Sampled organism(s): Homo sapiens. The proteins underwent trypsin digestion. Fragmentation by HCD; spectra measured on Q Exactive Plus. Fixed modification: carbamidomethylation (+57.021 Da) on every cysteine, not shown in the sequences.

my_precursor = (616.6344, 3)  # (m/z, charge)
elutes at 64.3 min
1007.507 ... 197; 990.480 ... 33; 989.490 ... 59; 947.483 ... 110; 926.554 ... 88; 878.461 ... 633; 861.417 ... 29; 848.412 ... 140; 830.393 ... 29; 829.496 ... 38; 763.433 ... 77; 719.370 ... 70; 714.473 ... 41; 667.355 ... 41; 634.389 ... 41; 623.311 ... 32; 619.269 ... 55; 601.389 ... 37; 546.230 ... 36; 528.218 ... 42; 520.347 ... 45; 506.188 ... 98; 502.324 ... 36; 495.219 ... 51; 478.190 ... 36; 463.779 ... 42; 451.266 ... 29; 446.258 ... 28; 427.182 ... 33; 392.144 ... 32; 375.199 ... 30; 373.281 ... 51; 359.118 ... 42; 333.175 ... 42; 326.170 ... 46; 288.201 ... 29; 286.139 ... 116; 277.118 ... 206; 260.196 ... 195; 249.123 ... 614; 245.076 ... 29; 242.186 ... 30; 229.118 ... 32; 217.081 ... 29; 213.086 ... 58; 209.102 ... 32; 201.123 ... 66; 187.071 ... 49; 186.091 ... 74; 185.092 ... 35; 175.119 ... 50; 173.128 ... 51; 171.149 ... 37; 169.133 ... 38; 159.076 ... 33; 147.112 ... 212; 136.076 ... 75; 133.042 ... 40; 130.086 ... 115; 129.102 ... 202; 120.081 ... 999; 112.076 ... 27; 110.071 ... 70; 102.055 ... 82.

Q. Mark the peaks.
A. 147.112: y1; 260.196: y2; 502.324: y4; 601.389: y5; 714.473: y6; 829.496: y7; 926.554: y8; 463.779: y8(2+); 209.102: b2; 546.230: b5; 129.102: y1-H2O; 130.086: y1-NH3; 242.186: y2-H2O; 528.218: b5-H2O; 102.055: Imm-E; 110.071: Imm-H; 133.042: Imm-C(cam); 136.076: Imm-Y

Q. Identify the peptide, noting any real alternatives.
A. AHSSYCTDPDLVLELK - 98%
Probably mixed in: ADVVESWIGEK, charge 2, m/z 616.81; its peaks: 187.071: b2; 286.139: b3; 333.175: y3; 446.258: y4; 719.370: y6; 848.412: y7; 947.483: y8